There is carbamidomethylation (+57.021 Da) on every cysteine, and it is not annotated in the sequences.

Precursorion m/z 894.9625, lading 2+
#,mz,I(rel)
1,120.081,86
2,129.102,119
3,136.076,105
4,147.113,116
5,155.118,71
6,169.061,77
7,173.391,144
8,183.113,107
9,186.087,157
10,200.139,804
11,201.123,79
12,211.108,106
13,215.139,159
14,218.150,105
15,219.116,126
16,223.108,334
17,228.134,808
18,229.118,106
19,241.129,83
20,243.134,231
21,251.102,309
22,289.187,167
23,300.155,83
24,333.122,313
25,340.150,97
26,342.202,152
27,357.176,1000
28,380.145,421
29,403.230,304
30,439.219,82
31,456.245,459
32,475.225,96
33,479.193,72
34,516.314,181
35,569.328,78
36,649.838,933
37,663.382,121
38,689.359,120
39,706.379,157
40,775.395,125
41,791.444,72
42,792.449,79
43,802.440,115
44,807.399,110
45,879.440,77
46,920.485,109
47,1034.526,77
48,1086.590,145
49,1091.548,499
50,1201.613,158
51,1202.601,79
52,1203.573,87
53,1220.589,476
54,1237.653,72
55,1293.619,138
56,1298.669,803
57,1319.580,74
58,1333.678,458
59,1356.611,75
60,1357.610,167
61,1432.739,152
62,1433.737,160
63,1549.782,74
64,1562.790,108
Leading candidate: NIEVLEGNEQFINAAK
Certainty: confident, 99%
Next best: n/a
Calculated mass: 1787.9054 Da
Mass error: +2.8 ppm
Share of listed intensity explained: 57%
Bond coverage: 14 of 15
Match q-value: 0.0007
Order not shown by the fragments: N1-I2
What each peak is: 357.176 is b3; 228.134 is b2; 200.139 is a2; 1091.548 is y10; 1220.589 is y11; 456.245 is b4; 1333.678 is y12; 403.230 is y4; 243.134 is int(IE); 516.314 is y5; 289.187 is y3; 1433.737 is y13 M+1; 215.139 is int(IE-CO); 186.087 is int(NA); 1432.739 is y13; 342.202 is int(IEV); 663.382 is y6; 129.102 is y1-H2O; 147.113 is y1; 920.485 is y8; 229.118 is int(EV); 211.108 is b2-NH3; 218.150 is y2; 340.150 is b3-NH3; 1203.573 is y11-NH3; 120.081 is imm(F); 300.155 is int(LEG); 439.219 is b4-NH3; 201.123 is y2-NH3; 569.328 is b5; 1034.526 is y9; 791.444 is y7

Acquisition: Sample details: organism: human gut microbiota; material: fecal microbes (stool). Peptides were generated by digestion with trypsin. Mass spectrometer: Orbitrap Fusion. Fragmentation method: HCD.